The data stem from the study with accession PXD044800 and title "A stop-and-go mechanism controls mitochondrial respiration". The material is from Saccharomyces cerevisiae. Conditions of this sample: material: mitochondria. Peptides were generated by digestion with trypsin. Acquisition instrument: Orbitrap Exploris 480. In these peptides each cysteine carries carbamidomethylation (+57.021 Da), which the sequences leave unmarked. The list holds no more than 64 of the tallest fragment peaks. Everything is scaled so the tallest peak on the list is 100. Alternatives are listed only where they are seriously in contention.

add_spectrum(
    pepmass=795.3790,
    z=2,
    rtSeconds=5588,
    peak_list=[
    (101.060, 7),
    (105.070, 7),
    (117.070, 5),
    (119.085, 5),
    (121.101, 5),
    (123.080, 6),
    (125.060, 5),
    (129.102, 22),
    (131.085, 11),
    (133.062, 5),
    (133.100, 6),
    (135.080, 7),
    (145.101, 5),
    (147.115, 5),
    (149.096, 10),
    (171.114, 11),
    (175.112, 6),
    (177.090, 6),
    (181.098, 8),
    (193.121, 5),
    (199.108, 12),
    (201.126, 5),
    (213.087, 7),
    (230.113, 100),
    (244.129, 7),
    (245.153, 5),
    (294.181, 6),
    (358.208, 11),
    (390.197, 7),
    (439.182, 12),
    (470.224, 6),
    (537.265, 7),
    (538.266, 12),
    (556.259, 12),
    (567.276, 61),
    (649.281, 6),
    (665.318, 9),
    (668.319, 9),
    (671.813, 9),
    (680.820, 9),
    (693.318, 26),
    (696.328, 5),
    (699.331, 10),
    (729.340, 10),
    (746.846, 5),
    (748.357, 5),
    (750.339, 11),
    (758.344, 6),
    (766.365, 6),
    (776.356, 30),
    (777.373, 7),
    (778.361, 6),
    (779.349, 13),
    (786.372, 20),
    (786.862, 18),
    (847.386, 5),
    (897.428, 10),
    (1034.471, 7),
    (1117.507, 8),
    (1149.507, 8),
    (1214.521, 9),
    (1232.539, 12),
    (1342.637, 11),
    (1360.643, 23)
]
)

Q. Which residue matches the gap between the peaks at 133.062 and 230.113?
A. It works out to 97.051, which fits proline (P) (residue mass 97.053).

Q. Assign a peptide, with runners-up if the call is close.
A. PTLEDHTPPEDKPN (secure, 99%)

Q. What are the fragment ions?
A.
133.062 y1
171.114 a2
181.098 b2-H2O
199.108 b2
213.087 y2-NH3
230.113 y2
244.129 DK internal
294.181 b3-H2O
358.208 y3
439.182 PPED internal
470.224 PEDK internal
556.259 b5
567.276 PPEDK internal
665.318 a6
671.813 b12-H2O^2
680.820 b12^2
693.318 b6
696.328 y12^2
699.331 y6
729.340 b13^2
746.846 y13^2
776.356 b7-H2O
778.361 y7-H2O
779.349 y7-NH3
786.372 prec-H2O^2
786.862 prec-NH3^2
897.428 y8
1034.471 y9
1117.507 b10
1149.507 y10
1214.521 b11-H2O
1232.539 b11
1342.637 b12-H2O
1360.643 b12

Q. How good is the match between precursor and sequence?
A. Error +4.1 ppm vs. calculated m/z 795.3757.

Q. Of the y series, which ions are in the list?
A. y1, y2, y3, y6, y8, y9, y10, y12 and y13.

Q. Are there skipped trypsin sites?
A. It has none.